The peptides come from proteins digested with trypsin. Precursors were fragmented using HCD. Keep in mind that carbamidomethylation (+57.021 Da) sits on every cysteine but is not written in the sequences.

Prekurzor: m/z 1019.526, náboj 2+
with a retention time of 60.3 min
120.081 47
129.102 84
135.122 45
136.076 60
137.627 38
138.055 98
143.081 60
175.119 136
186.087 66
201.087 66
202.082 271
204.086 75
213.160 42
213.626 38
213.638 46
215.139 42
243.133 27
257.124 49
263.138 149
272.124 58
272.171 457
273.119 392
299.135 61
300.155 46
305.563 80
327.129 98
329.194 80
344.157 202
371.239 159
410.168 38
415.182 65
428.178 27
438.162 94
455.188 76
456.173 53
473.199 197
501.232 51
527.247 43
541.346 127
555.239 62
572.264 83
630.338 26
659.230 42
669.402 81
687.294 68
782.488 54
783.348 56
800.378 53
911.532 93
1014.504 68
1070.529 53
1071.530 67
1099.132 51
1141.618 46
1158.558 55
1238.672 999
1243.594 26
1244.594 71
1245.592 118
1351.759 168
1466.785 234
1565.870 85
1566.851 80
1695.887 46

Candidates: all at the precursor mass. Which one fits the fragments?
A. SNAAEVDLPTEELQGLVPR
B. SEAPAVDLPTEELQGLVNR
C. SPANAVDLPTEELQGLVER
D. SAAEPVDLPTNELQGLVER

A
Matched ions (b and y): 18 for A, 1 for B, 1 for C and 1 for D.

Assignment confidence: 99%
Fragment matches: int(AA) = 143.081 | y1 = 175.119 | int(NA) = 186.087 | int(AE) = 201.087 | b2 = 202.082 | int(LV) = 213.160 | int(EL-CO) = 215.139 | int(EL) = 243.133 | int(NAA) = 257.124 | int(AAE) = 272.124 | y2 = 272.171 | b3 = 273.119 | int(AEV) = 300.155 | b4-NH3 = 327.129 | b4 = 344.157 | y3 = 371.239 | int(AEVD) = 415.182 | b5-H2O = 455.188 | b5-NH3 = 456.173 | b5 = 473.199 | y5 = 541.346 | b6-NH3 = 555.239 | b6 = 572.264 | y6 = 669.402 | b7 = 687.294 | y7 = 782.488 | b8-NH3 = 783.348 | b8 = 800.378 | y8 = 911.532 | y10 = 1141.618 | y11 = 1238.672 | y12 = 1351.759 | y13 = 1466.785